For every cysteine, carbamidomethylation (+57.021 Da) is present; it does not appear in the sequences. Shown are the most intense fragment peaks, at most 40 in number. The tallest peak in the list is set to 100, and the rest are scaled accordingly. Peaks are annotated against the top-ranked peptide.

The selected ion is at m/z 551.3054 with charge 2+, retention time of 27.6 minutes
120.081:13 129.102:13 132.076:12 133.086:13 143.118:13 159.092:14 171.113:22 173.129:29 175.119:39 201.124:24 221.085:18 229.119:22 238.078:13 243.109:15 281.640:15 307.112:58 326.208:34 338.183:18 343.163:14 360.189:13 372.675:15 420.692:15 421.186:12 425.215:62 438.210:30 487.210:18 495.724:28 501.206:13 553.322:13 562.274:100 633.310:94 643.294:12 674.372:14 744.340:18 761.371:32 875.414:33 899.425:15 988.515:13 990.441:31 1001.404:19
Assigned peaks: 129.102 is y1-H2O, 143.118 is a2, 159.092 is Imm-W, 171.113 is b2, 674.372 is y6, 988.515 is y9
Shortlist:
* LGAWETLSPK 90%
Modified residues: none | Elemental formula: C51H80N12O15 | Order taken from the database: A3-W4, E5-K10
Probable co-eluting peptide: LDNQAHSYR, 2+, precursor 552.27. Ions: 175.119 is y1, 229.119 is b2, 338.183 is y2, 343.163 is b3, 425.215 is y3, 562.274 is y4, 633.310 is y5, 761.371 is y6, 875.414 is y7, 990.441 is y8

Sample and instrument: Proteolytic enzyme: trypsin. Instrument and fragmentation method: Orbitrap Exploris 240, HCD.